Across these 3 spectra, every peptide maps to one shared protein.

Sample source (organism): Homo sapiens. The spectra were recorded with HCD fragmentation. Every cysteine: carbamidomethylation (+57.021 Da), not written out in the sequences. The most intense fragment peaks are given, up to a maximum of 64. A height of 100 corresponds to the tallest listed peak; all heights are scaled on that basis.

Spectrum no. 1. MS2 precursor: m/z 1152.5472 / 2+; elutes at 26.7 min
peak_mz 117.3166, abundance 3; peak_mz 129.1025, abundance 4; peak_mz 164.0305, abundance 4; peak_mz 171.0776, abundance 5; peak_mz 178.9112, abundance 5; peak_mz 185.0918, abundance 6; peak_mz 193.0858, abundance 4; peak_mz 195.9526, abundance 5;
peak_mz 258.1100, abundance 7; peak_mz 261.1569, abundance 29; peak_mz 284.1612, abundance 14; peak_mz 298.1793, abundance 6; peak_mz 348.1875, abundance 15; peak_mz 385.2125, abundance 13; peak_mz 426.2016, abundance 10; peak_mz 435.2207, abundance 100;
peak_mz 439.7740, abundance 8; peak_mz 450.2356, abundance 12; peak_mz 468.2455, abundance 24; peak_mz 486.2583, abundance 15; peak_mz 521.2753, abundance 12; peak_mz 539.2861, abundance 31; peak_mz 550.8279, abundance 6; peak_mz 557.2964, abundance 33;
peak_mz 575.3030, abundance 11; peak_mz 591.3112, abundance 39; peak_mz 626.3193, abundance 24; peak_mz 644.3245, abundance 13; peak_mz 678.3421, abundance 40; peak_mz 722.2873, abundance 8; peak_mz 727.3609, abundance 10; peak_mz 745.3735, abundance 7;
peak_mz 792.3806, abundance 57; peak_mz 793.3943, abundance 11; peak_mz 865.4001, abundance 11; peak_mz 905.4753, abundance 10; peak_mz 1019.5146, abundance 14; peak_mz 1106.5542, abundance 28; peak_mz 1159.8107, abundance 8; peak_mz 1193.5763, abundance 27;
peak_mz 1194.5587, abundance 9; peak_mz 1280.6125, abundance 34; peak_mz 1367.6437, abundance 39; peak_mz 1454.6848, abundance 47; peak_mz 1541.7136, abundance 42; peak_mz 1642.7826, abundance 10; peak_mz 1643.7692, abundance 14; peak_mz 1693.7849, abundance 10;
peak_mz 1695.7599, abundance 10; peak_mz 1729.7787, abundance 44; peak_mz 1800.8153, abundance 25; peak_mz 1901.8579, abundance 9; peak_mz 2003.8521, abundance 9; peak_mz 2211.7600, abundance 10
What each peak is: 261.1569: y2+ +NK; 348.1875: y3+ +S; 435.2207: y4+ +S; 591.3112: y6+ +GV; 678.3421: y7+ +S; 792.3806: y8+ +N; 905.4753: y9+ +L; 1019.5146: y10+ +N; 1106.5542: y11+ +S; 1193.5763: y12+ +S; 1280.6125: y13+ +S; 1367.6437: y14+ +S; 1454.6848: y15+ +S; 1541.7136: y16+ +S; 1642.7826: y17+ +T; 1729.7787: y18+ +S; 865.4001: y18++; 1800.8153: y19+ +A; 1901.8579: y20+ +T; 575.3030: b6+; 129.1025: y1-H2O+; 171.0776: b2-H2O+; 284.1612: b3-H2O+; 385.2125: b4-H2O+; 486.2583: b5-H2O+; 557.2964: b6-H2O+; 644.3245: b7-H2O+; 745.3735: b8-H2O+; 1695.7599: b18-H2O+
Call: STLTTASTSSSSSSNLNSGVSSNK
Confidence: near certain, 99%
Other possibilities: none close

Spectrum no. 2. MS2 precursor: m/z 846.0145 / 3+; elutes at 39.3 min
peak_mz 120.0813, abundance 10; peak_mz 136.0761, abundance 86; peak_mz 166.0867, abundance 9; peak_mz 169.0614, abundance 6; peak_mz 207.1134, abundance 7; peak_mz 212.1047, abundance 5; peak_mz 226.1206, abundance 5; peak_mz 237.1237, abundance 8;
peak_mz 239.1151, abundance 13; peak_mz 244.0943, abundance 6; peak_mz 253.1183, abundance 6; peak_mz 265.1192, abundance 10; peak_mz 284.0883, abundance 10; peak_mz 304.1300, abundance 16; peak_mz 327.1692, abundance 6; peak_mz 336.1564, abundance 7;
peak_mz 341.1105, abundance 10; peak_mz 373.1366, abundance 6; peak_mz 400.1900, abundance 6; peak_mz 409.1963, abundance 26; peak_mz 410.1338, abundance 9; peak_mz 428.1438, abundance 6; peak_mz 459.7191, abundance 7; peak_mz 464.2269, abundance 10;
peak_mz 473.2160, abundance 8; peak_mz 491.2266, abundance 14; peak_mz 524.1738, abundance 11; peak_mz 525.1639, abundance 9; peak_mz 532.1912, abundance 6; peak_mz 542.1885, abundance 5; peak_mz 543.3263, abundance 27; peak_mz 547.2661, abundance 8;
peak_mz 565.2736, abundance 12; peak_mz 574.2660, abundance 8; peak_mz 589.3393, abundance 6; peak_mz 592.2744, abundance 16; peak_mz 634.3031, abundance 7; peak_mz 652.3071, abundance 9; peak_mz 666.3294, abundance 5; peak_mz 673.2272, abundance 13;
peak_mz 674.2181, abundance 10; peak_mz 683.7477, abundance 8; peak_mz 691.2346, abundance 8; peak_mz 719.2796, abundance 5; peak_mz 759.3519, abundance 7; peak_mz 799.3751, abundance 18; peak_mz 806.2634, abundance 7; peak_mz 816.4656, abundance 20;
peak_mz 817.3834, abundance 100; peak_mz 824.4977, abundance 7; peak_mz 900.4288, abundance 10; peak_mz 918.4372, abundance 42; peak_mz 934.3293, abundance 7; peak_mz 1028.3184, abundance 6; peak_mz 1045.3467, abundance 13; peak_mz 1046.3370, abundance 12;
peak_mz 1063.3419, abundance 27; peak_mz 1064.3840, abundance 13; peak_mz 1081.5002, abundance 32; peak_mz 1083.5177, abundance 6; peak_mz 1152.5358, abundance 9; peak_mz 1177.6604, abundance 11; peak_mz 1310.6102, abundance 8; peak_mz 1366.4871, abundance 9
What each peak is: 166.0867: y1+ +F; 253.1183: y2+ +S; 491.2266: y4+ +HT; 592.2744: y5+ +T; 817.3834: y7+ +PQ; 409.1963: y7++; 918.4372: y8+ +T; 459.7191: y8++; 1081.5002: y9+ +Y; 1152.5358: y10+ +A; 1310.6102: y12+ +GT; 691.2346: b7+; 806.2634: b8+ +D; 934.3293: b9+ +Q; 336.1564: y3-H2O+; 473.2160: y4-H2O+; 574.2660: y5-H2O+; 799.3751: y7-H2O+; 400.1900: y7-H2O++; 900.4288: y8-H2O+; 169.0614: b2-H2O+; 284.0883: b3-H2O+; 341.1105: b4-H2O+; 428.1438: b5-H2O+; 542.1885: b6-H2O+; 673.2272: b7-H2O+; 674.2181: b7-NH3+; 1045.3467: b10-H2O+; 1046.3370: b10-NH3+; 1366.4871: b13-H2O+; 226.1206: int PQ; 237.1237: int YT-CO; 239.1151: int TH; 244.0943: int DQ; 265.1192: int YT; 327.1692: int TPQ; 373.1366: int DQE; 464.2269: int PQTH; 565.2736: int PQTHT; 652.3071: int PQTHTS; 120.0813: F immonium; 136.0761: Y immonium
Call: EGDGSNMDQEYGTAYTPQTHTSF
Confidence: near certain, 99%
Other possibilities: none close

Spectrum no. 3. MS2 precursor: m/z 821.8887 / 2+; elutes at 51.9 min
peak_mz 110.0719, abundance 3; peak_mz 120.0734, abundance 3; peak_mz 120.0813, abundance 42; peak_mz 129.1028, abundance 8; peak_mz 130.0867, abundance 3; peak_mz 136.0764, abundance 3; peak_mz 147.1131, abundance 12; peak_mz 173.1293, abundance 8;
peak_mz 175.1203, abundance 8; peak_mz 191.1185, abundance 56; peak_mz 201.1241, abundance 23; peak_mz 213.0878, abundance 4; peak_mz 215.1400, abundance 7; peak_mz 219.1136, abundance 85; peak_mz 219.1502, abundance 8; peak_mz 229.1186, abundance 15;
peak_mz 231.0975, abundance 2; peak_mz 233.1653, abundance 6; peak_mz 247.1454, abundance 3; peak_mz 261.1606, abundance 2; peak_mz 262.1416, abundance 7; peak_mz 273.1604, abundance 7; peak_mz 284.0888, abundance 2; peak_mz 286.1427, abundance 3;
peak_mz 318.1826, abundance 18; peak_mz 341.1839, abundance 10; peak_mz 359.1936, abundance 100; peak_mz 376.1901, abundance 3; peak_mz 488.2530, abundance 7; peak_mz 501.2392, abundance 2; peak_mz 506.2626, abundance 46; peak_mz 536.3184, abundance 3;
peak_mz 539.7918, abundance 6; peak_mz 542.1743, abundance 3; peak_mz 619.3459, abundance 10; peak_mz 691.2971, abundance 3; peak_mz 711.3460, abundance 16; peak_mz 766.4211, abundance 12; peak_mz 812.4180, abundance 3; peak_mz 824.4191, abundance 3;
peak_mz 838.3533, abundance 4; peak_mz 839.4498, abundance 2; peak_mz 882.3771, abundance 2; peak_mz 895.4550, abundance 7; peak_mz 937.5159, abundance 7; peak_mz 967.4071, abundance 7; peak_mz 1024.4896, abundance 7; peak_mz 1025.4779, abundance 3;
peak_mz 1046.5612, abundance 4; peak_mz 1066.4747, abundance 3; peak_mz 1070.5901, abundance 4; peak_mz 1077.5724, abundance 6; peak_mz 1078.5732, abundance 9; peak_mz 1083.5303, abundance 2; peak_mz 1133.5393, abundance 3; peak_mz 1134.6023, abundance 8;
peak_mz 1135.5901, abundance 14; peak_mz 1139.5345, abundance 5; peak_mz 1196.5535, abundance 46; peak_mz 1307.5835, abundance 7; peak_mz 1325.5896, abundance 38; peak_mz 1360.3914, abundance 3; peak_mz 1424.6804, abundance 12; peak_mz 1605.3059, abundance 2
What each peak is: 147.1131: y1+ +K; 262.1416: y2+ +D; 359.1936: y3+ +P; 506.2626: y4+ +F; 619.3459: y5+ +L; 766.4211: y6+ +F; 895.4550: y7+ +E; 1024.4896: y8+ +E; 1139.5345: y9+ +D; 1196.5535: y10+ +G; 1325.5896: y11+ +E; 1424.6804: y12+ +V; 219.1136: b2+ +AF; 318.1826: b3+ +V; 129.1028: y1-H2O+; 130.0867: y1-NH3+; 341.1839: y3-H2O+; 488.2530: y4-H2O+; 1307.5835: y11-H2O+; 191.1185: a2+; 201.1241: int VE-CO; 213.0878: int PD; 219.1502: int FV-CO; 229.1186: int VE; 233.1653: int FL-CO; 247.1454: int FV; 261.1606: int FL; 286.1427: int VEG; 376.1901: int FVE; 120.0813: F immonium
Call: AFVEGDEEFLFPDK
Confidence: near certain, 99%
Other possibilities: none close

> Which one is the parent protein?
Mediator of RNA polymerase II transcription subunit 13 (MED13, Q9UHV7).